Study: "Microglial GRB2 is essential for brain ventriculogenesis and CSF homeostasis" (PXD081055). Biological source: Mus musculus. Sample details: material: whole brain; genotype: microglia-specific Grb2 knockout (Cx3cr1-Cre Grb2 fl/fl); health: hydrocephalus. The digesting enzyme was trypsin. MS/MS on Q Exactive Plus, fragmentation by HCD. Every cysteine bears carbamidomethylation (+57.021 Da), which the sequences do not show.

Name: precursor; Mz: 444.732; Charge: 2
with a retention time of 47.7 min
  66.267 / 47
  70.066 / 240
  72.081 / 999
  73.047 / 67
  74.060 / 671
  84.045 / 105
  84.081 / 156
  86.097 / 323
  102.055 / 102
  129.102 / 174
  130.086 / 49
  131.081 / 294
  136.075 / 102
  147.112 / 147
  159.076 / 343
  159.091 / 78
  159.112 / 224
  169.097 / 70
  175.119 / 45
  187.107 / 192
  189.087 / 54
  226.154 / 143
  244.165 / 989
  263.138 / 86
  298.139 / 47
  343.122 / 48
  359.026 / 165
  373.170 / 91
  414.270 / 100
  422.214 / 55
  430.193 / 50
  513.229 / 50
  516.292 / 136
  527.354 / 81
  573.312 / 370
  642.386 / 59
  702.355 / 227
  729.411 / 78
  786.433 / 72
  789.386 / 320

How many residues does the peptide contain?
Number of residues: 8.

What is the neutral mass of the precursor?
M = (m/z − 1.00728) × 2 = 887.449 Da.

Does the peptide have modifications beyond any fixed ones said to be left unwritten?
None to report.

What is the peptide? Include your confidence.
VSEGPRPF (near certain)

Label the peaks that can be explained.
70.066: Imm-P
72.081: Imm-V
84.045: Imm-E-H2O
102.055: Imm-E
159.112: a2
169.097: b2-H2O
187.107: b2
263.138: y2
298.139: b3-H2O
373.170: b4
516.292: y4
573.312: y5
702.355: y6
789.386: y7

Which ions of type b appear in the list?
b2 and b4.

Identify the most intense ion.
The peak at m/z 72.081 comes from Imm-V, that is, the immonium ion of valine.